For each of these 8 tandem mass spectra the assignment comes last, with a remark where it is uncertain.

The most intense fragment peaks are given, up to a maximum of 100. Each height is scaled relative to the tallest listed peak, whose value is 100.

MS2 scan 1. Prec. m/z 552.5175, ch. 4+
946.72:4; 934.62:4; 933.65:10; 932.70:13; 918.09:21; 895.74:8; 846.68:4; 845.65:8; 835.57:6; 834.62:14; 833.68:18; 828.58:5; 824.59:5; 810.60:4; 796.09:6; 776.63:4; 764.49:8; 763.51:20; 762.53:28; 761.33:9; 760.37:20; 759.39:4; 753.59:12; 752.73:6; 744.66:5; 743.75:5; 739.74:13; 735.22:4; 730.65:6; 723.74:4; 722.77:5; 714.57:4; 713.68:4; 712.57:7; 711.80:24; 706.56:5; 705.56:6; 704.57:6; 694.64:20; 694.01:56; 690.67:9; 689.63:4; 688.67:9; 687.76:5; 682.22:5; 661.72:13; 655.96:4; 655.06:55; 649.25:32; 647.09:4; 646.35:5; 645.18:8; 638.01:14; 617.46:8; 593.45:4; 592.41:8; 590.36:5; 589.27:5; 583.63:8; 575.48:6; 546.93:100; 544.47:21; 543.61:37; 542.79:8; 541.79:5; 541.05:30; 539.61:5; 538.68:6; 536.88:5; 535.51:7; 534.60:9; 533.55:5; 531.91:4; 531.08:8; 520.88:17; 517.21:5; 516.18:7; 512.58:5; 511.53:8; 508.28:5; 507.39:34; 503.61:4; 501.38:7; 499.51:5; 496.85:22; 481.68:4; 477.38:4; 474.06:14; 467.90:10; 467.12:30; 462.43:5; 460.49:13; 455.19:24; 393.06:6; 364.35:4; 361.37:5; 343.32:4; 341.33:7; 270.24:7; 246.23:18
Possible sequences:
1. KPFDEIDADKESKEDVDAR, probability 85%
Modifications: none | Chemical formula: C93H147N25O37 | Error: +0.9 ppm | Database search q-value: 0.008 | Neutral mass: 2206.041 Da | Order not fixed by the main ion series: P2-F3, D4-E5, A8-E11, K13-D17, A18-R19
Assigned peaks: 246.23: y2; 455.19: y12^3; 739.74: y13^2; 918.09: y16^2; 694.01: y18^3; 617.46: b5; 645.18: b11^2; 688.67: b12^2; 655.06: b17^3; 507.39: b9-H2O^2; 460.49: y8^2 or y4

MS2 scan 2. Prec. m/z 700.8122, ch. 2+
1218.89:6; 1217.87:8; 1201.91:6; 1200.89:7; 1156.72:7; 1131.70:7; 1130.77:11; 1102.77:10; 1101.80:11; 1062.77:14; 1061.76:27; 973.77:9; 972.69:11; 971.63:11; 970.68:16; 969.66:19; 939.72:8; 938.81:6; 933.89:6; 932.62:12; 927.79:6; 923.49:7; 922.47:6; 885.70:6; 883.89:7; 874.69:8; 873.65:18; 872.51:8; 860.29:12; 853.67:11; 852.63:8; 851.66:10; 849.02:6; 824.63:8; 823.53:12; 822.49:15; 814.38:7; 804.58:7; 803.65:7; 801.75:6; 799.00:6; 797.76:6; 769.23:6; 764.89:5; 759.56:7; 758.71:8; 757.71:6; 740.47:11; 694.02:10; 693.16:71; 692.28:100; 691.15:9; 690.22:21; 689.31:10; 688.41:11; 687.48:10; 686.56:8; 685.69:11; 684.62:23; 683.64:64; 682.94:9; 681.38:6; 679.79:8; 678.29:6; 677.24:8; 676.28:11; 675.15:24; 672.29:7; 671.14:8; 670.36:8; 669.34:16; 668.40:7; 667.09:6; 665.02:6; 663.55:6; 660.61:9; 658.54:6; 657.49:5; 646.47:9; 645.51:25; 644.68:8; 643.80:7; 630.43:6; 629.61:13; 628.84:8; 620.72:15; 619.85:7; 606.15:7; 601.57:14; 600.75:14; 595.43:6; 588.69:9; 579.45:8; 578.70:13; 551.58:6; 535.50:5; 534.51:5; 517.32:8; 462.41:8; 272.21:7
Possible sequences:
1. SGTWFM[+15.9949]NVGEEK, probability 80%
Neutral mass: 1399.610 Da
Assigned peaks: 462.41: y4; 822.49: y7; 969.66: y8; 628.84: y10^2; 922.47: b8-NH3; 692.28: precursor-H2O^2

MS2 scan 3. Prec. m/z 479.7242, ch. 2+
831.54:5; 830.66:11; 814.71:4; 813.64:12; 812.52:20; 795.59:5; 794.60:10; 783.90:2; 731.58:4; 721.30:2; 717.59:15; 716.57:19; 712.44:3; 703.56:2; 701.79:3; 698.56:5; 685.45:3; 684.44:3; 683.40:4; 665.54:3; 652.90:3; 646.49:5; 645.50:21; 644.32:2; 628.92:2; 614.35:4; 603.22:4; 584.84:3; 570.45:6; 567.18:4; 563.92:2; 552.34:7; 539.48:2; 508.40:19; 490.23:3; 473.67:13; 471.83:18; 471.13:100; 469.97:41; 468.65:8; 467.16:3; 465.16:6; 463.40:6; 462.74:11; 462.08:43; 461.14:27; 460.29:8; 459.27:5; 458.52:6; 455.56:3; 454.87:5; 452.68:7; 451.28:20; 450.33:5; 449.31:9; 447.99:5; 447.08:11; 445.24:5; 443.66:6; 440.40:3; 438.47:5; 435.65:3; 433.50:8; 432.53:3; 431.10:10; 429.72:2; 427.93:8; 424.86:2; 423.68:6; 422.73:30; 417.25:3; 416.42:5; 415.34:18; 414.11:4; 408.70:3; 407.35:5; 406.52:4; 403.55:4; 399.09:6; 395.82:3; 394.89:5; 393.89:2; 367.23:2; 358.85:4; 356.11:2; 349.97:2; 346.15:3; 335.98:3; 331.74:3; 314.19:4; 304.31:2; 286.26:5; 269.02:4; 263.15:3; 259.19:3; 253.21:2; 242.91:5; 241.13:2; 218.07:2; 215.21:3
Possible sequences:
1. GGGAAHTMEK, probability 95%
Modifications: none | Chemical formula: C38H63N13O14S | Error: +0.0 ppm | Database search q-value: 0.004 | Neutral mass: 957.434 Da | Order not fixed by the main ion series: G1-A4
Assigned peaks: 407.35: y3; 508.40: y4; 645.50: y5; 716.57: y6; 451.28: b6; 552.34: b7; 683.40: b8; 812.52: b9; 471.13: precursor-H2O^2; 646.49: y5+i; 813.64: b9+i

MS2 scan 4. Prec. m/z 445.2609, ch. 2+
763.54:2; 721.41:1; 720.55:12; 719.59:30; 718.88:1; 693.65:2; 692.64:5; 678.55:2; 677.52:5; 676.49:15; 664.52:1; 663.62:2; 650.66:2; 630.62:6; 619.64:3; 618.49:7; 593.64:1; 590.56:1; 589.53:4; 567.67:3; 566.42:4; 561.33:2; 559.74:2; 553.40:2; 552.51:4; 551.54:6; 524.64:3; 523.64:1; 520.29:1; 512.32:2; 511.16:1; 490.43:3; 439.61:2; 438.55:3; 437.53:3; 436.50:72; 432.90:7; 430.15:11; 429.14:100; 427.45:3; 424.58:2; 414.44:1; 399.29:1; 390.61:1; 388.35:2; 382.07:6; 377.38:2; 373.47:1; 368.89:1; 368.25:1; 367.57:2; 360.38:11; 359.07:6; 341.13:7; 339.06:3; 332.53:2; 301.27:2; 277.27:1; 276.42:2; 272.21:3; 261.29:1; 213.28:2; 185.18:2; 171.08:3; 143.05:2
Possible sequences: none found
Neutral mass: 888.507 Da

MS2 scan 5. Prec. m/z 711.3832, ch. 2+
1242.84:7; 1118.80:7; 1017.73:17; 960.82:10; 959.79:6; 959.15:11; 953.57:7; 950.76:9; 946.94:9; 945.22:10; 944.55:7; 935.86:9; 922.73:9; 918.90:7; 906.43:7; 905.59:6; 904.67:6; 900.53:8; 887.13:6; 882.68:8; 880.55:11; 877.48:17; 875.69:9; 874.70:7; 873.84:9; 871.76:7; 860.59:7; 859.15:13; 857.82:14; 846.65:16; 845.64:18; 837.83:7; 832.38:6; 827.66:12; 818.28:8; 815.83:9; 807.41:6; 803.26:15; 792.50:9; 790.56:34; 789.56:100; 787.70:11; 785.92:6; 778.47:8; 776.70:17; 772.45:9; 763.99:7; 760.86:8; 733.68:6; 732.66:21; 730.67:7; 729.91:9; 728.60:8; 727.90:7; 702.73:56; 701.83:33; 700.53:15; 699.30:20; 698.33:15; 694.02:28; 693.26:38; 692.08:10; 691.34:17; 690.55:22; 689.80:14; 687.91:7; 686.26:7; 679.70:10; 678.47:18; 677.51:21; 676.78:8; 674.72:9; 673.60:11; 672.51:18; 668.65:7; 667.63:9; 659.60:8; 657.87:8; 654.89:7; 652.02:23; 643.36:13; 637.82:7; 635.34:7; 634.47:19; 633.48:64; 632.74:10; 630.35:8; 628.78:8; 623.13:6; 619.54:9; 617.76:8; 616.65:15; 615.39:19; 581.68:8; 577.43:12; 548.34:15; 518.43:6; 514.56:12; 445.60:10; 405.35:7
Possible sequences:
1. GDLYQLVDLTLAT, probability 50%
Neutral mass: 1420.752 Da
Assigned peaks: 405.35: y4; 518.43: y5; 633.48: y6; 732.66: y7; 845.64: y8; 577.43: b5; 690.55: b6; 789.56: b7; 904.67: b8; 1017.73: b9; 827.66: y8-H2O; 672.51: b6-H2O; 702.73: precursor-H2O^2; 634.47: y6+i; 733.68: y7+i; 790.56: b7+i

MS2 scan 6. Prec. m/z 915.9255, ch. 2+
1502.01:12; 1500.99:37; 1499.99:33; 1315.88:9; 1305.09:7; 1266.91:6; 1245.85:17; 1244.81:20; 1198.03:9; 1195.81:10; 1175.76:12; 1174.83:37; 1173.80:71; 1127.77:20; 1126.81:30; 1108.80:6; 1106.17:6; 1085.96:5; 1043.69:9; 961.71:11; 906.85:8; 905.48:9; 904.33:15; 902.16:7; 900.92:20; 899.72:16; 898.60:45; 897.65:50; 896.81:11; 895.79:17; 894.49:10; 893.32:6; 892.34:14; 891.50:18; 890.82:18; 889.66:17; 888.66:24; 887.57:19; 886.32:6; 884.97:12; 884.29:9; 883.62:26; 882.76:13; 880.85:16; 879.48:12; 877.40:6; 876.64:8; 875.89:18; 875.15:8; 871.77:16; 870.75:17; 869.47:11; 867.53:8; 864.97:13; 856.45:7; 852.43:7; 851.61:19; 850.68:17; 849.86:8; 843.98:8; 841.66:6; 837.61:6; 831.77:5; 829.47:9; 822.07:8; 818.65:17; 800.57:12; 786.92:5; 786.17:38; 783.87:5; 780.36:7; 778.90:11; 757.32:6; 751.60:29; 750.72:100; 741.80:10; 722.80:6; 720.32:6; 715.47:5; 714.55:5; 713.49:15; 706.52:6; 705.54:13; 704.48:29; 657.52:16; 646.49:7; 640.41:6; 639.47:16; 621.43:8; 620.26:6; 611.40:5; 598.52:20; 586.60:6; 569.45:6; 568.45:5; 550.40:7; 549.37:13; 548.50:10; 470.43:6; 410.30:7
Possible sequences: no confident match
Neutral mass: 1829.836 Da

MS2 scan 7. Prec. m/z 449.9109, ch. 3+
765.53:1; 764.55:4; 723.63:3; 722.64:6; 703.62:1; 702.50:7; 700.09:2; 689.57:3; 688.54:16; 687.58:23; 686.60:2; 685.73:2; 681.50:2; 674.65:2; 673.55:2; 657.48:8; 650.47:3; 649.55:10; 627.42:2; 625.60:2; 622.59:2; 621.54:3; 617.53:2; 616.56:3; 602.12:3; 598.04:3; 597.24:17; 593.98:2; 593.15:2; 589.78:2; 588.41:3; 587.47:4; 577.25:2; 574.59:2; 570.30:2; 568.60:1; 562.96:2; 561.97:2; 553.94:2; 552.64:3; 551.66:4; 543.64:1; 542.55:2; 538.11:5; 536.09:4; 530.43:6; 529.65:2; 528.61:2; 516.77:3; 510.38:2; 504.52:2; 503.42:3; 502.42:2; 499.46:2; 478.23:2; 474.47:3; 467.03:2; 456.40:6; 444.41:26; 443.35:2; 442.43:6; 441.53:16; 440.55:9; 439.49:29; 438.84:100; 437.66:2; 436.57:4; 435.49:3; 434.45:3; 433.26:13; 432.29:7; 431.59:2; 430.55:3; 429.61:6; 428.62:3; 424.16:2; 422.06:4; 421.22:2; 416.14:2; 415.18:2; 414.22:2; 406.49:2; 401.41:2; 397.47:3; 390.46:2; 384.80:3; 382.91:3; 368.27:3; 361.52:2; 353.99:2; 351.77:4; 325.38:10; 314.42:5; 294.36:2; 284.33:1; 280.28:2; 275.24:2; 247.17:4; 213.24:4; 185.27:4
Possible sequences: no confident match
Neutral mass: 1346.711 Da

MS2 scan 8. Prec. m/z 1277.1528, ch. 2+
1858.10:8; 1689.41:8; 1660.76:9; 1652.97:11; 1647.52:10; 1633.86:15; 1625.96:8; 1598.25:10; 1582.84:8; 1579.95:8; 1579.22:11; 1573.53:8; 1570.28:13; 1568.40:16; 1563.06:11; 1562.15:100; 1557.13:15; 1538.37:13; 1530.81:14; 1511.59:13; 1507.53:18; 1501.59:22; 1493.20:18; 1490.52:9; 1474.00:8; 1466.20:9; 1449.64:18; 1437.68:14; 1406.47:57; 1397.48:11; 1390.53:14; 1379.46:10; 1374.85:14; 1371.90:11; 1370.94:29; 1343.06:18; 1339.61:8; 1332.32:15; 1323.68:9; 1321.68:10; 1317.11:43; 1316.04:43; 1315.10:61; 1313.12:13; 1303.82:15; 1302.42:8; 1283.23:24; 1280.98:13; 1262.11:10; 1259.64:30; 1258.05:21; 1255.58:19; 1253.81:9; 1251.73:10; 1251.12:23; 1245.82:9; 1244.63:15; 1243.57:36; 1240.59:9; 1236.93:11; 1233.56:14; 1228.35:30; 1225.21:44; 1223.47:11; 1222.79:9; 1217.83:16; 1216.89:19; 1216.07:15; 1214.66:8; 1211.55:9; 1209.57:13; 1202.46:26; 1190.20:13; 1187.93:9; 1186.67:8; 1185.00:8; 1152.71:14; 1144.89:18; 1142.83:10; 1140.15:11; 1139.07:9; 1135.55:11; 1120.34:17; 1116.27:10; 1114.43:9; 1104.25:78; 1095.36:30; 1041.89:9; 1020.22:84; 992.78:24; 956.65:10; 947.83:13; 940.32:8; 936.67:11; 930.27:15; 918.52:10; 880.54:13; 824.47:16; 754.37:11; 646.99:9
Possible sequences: unidentified
Neutral mass: 2552.291 Da

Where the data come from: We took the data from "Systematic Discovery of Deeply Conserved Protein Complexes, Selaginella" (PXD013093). Organism(s): Selaginella moellendorffii. Digestion protease: trypsin. Acquisition instrument: Orbitrap Fusion Lumos. The fragment scans are low resolution (about ±0.5 m/z).